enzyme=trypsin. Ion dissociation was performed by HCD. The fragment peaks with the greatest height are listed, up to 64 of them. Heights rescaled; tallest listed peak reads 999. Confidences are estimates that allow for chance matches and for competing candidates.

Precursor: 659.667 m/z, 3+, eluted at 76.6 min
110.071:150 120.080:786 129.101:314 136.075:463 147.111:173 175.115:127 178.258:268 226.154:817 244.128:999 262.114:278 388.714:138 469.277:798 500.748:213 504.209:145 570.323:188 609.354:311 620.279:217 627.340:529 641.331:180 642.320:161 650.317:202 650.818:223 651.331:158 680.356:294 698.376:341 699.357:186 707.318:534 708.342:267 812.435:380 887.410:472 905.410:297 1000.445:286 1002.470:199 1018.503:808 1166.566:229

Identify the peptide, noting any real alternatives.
{"YFTHASPTLFNAGTPKPQ": "99%"}

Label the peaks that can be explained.
110.071 immonium H, 120.080 immonium F, 136.075 immonium Y, 226.154 PK internal, 244.128 y2+, 469.277 y4+, 500.748 b9-H2O++, 570.323 y5+, 620.279 b5+, 627.340 y6+, 698.376 y7+, 707.318 b6+, 812.435 y8+, 887.410 b8-H2O+, 905.410 b8+, 1018.503 b9+

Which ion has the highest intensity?
That peak, m/z 244.128, is y2+: the last 2 residues (PQ), charge 1+.